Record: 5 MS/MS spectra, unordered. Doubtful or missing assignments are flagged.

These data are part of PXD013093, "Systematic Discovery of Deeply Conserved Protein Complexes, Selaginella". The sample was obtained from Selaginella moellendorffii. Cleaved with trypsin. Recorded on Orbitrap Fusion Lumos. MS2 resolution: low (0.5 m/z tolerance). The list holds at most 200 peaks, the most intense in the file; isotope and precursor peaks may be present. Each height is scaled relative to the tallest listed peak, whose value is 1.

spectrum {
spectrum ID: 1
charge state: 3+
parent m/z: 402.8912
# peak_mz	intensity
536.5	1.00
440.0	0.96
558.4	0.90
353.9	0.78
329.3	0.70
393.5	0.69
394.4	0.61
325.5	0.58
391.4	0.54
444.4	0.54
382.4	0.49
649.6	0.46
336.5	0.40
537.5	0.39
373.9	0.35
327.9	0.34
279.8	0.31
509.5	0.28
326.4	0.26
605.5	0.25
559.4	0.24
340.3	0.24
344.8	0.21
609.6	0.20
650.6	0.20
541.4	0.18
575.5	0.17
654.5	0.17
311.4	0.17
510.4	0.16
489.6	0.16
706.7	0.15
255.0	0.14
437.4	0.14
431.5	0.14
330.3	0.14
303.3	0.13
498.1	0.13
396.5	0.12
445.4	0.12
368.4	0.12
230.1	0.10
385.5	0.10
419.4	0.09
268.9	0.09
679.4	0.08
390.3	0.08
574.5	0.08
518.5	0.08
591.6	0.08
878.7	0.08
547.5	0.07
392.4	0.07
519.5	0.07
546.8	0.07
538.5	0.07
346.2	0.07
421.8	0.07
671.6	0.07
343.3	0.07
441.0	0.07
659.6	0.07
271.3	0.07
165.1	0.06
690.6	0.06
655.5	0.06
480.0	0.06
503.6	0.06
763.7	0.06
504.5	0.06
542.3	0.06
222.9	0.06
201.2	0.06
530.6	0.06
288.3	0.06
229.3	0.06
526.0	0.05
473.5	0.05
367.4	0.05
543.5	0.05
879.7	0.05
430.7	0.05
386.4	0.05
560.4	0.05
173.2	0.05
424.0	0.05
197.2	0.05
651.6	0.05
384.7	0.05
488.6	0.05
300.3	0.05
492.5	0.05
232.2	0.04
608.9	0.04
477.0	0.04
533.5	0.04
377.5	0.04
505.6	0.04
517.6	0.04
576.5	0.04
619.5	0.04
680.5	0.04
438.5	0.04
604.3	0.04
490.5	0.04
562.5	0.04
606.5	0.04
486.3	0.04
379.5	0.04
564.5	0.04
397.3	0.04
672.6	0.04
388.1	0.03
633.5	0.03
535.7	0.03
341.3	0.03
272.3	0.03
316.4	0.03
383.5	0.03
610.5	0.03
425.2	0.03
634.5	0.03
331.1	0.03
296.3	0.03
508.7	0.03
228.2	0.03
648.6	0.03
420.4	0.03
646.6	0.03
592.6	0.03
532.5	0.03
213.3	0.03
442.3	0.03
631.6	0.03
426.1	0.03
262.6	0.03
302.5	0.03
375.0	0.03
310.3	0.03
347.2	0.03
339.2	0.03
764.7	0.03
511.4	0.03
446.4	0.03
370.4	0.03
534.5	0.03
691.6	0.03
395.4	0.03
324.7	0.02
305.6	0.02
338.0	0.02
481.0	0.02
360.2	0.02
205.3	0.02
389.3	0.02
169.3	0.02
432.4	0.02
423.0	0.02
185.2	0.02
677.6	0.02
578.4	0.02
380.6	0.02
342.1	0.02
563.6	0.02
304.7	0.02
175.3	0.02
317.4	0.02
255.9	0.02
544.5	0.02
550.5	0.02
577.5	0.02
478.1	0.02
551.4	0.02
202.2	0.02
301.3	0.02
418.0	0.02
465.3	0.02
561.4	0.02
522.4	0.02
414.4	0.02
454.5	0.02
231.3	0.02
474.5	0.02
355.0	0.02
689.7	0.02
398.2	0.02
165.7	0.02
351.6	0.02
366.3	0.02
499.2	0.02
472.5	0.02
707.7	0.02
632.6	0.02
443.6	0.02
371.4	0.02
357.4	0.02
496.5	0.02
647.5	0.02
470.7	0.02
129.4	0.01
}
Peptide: not identified

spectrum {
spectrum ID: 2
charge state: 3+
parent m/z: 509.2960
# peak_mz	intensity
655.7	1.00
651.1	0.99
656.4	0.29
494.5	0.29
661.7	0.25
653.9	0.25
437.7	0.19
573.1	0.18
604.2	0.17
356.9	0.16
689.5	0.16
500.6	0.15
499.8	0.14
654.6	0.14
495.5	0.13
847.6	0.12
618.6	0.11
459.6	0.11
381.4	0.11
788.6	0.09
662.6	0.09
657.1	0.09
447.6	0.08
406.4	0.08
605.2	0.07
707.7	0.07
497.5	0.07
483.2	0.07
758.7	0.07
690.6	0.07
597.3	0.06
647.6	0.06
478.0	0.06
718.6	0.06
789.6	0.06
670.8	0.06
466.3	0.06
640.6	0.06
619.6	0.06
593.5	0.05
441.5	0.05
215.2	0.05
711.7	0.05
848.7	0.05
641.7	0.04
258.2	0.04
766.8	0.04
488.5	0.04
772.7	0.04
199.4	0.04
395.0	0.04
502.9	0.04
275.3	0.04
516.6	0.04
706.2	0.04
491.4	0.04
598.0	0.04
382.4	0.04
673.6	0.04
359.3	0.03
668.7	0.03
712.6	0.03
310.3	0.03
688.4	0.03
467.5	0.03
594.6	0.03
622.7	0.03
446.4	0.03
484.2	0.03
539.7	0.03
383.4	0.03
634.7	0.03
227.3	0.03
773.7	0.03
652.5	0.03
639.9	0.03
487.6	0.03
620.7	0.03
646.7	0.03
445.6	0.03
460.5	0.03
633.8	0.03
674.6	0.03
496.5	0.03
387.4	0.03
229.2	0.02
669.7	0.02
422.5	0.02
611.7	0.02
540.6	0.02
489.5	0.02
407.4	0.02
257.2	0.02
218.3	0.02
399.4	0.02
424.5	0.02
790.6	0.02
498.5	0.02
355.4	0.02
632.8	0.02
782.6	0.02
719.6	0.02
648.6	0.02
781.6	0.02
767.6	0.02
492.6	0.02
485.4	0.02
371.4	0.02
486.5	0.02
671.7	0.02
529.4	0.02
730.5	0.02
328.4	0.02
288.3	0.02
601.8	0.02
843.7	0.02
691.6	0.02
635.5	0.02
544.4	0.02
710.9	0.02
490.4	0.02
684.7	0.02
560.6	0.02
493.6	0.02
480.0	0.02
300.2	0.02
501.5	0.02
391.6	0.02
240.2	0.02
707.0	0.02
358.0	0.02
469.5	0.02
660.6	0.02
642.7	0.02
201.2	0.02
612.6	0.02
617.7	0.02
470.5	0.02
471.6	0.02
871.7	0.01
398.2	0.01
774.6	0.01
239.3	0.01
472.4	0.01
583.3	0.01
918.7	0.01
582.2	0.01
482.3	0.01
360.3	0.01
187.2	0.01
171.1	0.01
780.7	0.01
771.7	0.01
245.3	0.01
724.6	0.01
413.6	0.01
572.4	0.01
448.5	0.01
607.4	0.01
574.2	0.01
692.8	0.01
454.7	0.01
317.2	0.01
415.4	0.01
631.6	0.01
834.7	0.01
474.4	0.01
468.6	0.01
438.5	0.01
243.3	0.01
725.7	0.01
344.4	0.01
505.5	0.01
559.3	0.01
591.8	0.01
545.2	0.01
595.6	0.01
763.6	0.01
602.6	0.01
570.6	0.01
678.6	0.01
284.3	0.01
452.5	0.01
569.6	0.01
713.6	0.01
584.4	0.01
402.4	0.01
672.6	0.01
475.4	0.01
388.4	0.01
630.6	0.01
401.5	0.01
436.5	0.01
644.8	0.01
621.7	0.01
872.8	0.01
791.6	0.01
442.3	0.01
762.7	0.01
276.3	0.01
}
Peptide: no reliable match

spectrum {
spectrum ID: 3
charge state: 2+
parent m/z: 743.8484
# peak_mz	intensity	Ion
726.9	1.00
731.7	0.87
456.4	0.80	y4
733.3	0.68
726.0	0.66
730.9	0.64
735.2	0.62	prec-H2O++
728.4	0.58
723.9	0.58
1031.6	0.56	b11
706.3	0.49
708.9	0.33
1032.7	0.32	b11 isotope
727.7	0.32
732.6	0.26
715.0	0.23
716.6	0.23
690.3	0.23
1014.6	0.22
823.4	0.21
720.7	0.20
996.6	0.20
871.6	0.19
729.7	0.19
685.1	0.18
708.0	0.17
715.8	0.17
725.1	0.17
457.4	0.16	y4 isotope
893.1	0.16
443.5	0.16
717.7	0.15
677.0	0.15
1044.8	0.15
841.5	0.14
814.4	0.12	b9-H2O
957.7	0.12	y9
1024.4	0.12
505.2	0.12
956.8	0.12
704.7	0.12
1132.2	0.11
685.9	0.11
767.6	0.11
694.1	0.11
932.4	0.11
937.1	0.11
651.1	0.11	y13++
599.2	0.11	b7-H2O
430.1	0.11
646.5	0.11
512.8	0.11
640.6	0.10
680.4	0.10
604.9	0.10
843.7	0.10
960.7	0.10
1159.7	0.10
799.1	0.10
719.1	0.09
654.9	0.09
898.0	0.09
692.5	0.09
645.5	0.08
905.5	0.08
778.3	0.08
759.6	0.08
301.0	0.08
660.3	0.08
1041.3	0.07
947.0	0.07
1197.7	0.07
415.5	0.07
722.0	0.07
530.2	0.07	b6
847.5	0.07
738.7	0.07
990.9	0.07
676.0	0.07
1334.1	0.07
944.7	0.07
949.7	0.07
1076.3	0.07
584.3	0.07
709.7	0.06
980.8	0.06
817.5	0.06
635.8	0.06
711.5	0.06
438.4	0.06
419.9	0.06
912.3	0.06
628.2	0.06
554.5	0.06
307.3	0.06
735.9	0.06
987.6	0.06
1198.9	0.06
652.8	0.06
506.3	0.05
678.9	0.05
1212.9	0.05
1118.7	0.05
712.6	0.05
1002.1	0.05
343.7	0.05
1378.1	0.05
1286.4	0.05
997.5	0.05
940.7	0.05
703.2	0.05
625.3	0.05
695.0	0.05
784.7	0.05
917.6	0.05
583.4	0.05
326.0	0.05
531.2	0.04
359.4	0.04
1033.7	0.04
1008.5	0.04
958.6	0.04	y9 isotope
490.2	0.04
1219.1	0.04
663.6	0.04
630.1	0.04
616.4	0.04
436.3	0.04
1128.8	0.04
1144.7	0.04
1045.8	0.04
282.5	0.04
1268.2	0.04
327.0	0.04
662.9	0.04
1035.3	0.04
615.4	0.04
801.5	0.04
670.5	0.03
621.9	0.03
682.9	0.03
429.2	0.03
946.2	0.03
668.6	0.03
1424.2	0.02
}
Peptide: ADANASSSQQAPPSR
Match confidence: 0.60
Runners-up: something else (confidence 0.40)

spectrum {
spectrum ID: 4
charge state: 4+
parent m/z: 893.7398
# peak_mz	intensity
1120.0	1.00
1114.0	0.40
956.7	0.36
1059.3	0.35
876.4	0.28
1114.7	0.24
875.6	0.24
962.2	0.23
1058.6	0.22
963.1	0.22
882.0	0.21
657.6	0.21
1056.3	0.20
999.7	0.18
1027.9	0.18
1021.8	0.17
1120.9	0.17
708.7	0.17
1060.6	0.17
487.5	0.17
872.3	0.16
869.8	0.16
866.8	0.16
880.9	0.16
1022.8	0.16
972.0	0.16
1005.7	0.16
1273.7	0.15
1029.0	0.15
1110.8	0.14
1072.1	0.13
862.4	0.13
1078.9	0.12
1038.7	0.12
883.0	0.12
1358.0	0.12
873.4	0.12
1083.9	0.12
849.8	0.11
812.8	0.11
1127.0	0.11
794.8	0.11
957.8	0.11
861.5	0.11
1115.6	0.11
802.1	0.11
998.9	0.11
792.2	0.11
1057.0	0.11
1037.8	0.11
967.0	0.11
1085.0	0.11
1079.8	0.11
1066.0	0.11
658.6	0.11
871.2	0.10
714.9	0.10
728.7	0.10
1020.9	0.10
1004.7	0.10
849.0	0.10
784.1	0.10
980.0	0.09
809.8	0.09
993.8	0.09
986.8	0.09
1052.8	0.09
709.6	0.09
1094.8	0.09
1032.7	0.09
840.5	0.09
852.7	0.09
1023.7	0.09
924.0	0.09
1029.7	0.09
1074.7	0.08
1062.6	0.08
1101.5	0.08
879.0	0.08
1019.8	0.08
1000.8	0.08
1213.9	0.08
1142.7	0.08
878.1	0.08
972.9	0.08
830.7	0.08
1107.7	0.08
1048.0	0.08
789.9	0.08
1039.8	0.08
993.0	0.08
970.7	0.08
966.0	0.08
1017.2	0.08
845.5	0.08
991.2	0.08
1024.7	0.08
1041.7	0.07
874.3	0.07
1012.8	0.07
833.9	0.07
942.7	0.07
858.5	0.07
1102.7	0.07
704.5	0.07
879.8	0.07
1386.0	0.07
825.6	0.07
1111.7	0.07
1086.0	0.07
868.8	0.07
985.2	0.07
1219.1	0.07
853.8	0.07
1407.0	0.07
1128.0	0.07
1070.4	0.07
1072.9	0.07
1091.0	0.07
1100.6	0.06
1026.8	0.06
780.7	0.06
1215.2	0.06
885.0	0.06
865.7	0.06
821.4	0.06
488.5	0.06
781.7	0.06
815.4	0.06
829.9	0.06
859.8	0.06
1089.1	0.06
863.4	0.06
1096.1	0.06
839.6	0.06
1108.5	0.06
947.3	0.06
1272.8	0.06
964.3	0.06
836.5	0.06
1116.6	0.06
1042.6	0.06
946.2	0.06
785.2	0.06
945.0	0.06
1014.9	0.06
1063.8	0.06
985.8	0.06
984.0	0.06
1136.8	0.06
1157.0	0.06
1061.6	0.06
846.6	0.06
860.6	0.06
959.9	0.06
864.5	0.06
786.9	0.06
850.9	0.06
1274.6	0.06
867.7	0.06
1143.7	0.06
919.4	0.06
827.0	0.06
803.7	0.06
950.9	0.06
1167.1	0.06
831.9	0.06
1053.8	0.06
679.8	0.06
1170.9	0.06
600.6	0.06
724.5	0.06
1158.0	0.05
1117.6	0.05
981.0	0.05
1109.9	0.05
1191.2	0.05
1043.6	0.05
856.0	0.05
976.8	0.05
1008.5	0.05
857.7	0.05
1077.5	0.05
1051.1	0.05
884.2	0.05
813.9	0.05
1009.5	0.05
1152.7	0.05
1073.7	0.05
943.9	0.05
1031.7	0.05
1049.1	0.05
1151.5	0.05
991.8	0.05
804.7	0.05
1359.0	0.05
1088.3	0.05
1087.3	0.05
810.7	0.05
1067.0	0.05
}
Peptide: unknown

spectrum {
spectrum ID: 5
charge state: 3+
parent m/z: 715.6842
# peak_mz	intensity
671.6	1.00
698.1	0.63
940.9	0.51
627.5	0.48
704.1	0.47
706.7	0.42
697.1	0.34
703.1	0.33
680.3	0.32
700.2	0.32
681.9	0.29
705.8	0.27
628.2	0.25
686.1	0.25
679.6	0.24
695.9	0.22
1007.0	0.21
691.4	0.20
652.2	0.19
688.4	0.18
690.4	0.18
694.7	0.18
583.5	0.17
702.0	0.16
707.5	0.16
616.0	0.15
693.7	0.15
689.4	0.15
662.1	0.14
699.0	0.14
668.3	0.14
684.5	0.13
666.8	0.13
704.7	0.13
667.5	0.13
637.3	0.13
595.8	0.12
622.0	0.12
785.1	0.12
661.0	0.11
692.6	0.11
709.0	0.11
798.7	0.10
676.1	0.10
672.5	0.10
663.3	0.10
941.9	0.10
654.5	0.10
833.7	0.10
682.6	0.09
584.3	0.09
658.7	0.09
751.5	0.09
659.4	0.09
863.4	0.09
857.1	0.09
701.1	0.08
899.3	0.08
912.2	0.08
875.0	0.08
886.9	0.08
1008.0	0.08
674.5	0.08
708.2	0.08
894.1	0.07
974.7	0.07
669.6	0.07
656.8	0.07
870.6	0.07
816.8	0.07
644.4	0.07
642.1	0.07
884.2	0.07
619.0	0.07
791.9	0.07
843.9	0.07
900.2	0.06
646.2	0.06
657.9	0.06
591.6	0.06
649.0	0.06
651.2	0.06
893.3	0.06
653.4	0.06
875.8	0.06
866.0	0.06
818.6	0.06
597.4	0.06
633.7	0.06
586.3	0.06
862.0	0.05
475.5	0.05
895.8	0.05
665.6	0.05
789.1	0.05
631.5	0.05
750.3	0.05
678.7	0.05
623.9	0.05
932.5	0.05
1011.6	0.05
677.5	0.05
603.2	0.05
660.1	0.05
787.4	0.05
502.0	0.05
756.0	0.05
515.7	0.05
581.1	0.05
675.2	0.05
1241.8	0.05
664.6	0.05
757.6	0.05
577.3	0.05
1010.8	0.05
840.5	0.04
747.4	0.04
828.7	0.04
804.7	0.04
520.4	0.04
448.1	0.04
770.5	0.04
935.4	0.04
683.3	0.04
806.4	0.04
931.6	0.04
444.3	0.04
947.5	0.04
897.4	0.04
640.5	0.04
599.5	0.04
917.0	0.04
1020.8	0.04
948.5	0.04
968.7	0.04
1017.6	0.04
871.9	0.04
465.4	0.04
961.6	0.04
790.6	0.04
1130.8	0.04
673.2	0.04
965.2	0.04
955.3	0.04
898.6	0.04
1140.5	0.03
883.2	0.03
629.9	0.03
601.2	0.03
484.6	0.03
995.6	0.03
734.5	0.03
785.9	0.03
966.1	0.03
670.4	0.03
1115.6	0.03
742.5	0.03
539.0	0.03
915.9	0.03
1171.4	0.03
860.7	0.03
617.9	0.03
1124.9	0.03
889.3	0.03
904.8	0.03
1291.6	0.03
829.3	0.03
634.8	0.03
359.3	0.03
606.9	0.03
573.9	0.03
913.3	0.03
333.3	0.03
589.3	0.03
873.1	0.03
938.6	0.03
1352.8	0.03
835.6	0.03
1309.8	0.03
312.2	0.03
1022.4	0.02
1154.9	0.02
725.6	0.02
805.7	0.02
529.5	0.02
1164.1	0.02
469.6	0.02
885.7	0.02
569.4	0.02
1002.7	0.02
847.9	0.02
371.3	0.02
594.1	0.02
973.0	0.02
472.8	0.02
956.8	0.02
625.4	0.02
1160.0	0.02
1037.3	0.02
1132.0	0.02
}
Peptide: unassigned